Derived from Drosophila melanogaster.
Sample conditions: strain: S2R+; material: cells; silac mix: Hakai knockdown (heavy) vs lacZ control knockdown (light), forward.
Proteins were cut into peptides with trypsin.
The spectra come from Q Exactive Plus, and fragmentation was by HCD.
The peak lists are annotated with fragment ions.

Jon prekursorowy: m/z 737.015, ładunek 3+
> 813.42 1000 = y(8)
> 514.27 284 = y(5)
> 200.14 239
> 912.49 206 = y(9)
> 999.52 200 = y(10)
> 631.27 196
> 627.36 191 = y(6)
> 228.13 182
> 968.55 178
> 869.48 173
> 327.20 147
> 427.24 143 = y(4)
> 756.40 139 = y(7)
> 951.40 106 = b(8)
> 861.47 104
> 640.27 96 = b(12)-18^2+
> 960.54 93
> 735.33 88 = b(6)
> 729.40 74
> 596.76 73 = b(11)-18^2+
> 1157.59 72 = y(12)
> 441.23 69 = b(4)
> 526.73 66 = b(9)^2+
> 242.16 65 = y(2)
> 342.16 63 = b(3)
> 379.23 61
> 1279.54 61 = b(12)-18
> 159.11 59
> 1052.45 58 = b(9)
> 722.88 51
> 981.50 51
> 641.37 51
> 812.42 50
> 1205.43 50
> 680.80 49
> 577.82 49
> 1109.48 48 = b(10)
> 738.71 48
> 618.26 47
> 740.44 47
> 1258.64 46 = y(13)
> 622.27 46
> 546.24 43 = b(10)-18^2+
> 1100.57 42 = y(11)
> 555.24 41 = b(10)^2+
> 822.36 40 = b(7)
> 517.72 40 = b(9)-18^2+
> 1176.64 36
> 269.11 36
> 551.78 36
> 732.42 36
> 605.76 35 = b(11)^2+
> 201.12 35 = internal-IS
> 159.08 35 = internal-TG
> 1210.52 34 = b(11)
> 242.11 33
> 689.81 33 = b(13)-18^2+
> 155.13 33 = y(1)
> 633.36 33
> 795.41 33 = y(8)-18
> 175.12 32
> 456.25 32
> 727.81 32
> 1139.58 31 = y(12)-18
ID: FGHVFM[Oxidation]SETGTSVGEISGQSK[Label:13C(6)15N(2)], probability 99%
Molecular formula: C88[13C]6H145N23[15N]2O34S
Calculated mass: 2208.0248 Da
Bond coverage: 16 of 20